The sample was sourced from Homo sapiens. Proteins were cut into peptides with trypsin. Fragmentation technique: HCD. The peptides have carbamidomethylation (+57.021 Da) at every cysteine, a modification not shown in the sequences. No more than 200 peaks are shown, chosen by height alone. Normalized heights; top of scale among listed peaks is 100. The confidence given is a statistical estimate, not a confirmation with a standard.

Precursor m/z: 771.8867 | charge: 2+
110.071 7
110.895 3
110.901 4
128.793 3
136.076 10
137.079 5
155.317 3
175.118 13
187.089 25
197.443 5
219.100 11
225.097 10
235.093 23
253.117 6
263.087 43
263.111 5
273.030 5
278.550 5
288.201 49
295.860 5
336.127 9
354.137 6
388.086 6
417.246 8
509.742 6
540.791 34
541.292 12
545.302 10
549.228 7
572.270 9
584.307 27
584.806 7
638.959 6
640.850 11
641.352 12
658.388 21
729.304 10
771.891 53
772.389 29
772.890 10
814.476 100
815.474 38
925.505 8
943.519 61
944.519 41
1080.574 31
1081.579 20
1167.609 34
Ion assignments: y1 (175.118) | y2 (288.201) | y3 (417.246) | y4 (545.302) | y5 (658.388) | y7 (814.476) | y8 (943.519) | y9 (1080.574) | y9++ (540.791) | y10 (1167.609) | y10++ (584.307) | y11++ (640.850) | b2 (263.087) | b6 (729.304) | y5-NH3 (641.352) | y8-H2O (925.505) | a2 (235.093) | parent++ (771.891) | internal SH (225.097) | internal SHE-H2O (336.127) | internal SHE (354.137) | immonium H (110.071) | y9++ isotope (541.292) | y10++ isotope (584.806) | parent++ isotope (772.389) | parent++ 2nd isotope (772.890) | y7 isotope (815.474) | y8 isotope (944.519) | y9 isotope (1081.579)
Proposed peptides:
- MMLSHEGVLQEIR (confident, 99%)
Elemental formula: C65H111N19O20S2
Calculated monoisotopic mass: 1541.7694 Da
Share of listed intensity explained: 85%
Protein: Coiled-coil domain-containing protein 158 (CCDC158, Q5M9N0)
Species: Homo sapiens
Precursor neutral mass: 1541.759 Da